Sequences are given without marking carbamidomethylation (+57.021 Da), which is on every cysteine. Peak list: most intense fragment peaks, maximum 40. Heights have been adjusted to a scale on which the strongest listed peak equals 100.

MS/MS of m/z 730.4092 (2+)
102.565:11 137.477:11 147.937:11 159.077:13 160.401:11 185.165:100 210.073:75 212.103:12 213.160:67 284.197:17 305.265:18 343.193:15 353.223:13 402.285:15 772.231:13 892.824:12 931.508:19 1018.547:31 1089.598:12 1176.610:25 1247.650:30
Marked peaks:
* 185.165 = a2
* 213.160 = b2
* 1018.547 = y9
* 1247.650 = y12
* 1176.610 = y11
* 931.508 = y8
* 284.197 = b3
* 402.285 = y3
* 159.077 = internal-AS
* 353.223 = b4-H2O
* 1089.598 = y10
Best hit: VLASASTAEVEVRK, probability 0.90
Precursor mass error: -0.2 ppm | Share of listed intensity explained: 64% | Bonds covered: 6 of 13 | From protein: Large ribosomal subunit protein uL18 (rplR, Q0K635) | Position in protein: 48-61 | Neutral mass: 1458.804 Da | Order taken from the database: V1-L2, T7-E11, V12-K14

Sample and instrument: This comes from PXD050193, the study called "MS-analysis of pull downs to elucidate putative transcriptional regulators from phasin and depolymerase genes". Source organism: Cupriavidus necator H16. The sample: strain: Re2058/pCB113 (derived from H16); material: promoter pull-down eluate from crude protein extract; medium: mineral salts medium with canola oil and urea; treatment: promoter DNA pull-down. Digestion: trypsin. The mass spectrometer used for acquisition was Q Exactive HF. Fragment m/z values are singly charged equivalents where a charge could be assigned, and as recorded otherwise.